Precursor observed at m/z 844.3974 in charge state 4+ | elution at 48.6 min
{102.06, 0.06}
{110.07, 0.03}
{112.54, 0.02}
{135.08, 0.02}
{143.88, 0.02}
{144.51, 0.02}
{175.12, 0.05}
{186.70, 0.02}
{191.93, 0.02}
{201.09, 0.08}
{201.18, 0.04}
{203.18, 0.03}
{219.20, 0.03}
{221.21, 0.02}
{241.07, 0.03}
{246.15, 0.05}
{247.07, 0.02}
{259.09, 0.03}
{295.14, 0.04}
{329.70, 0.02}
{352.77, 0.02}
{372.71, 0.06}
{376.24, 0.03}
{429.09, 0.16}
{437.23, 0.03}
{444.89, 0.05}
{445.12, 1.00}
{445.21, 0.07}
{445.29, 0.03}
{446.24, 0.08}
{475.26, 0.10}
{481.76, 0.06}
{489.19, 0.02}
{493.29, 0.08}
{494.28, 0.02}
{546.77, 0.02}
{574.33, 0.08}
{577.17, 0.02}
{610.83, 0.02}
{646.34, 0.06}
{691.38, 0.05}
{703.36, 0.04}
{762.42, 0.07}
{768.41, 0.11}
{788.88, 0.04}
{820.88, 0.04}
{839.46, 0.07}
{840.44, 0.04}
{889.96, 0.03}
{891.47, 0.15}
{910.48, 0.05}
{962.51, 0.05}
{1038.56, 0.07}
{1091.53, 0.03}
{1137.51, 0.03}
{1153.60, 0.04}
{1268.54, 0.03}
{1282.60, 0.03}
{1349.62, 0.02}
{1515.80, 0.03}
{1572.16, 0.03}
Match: [iTRAQ8plex]-STPTAEAEEAGIGDTPNM[Oxidation]EDQAAGHVTQAR
Confidence: very high, 99%
Runners-up: none found
Mods: an iTRAQ 8-plex tag on the N-terminus and oxidation on M18; Monoisotopic mass: 3373.5635 Da; Precursor error: -0.9 ppm; Bond coverage: 17 of 29; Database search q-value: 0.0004; Protein match: Isoform Tau-C of Microtubule-associated protein tau (Mapt, P19332-3); Location: 57-86; Order not shown by the fragments: S1-T2, P3-T4, E9-T15, P16-M18, G24-H25, T27-Q28
Marked peaks: {"b6": 891.47, "y7": 768.41, "y4": 475.26, "y5": 574.33, "b2": 493.29, "y8": 839.46, "b5": 762.42, "y10": 1038.56, "Imm-E": 102.06, "y9": 910.48, "y1": 175.12, "b4": 691.38, "y2": 246.15, "b7": 962.51, "y11": 1153.60, "y15-64(2+)": 788.88, "y15(2+)": 820.88, "b8": 1091.53, "y12": 1282.60, "Imm-H": 110.07}

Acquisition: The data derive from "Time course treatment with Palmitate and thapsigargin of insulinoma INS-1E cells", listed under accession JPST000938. Species sampled: Rattus rattus. Digestion of the proteins employed trypsin. Spectra from LTQ Orbitrap Velos, fragmentation method HCD.